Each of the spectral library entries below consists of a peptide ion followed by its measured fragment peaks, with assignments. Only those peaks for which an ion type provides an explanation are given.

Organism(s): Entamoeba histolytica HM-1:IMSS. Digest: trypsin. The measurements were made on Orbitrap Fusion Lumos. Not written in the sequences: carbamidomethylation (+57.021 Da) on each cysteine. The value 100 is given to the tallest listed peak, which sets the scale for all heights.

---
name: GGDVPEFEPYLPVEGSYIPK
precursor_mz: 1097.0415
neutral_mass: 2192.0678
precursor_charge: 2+
MZ: [1362.729, 989.528, 244.166, 503.214, 230.077, 374.171, 301.151, 1864.925, 1491.774, 633.286, 1102.608, 329.146, 664.363, 763.329, 1638.841, 831.352, 793.411, 374.206, 226.155, 1767.870, 326.171, 1265.684, 600.263, 803.353, 555.237]
relInt: [100, 72, 67, 65, 47, 45, 31, 21, 19, 17, 16, 16, 13, 11, 10, 9, 8, 8, 8, 8, 7, 6, 6, 6, 5]
ion: ["y12", "y9", "y2", "internal-PEFE", "b3", "internal-PEF", "a4", "y16", "y13", "internal-PVEGSY", "y10", "b4", "y6", "internal-PEFEPY", "y14", "b8", "y7", "internal-PYL", "y2-H2O", "y15", "internal-VPE", "y11", "internal-PEFEP", "a8", "b6"]
Chance of being right: 0.99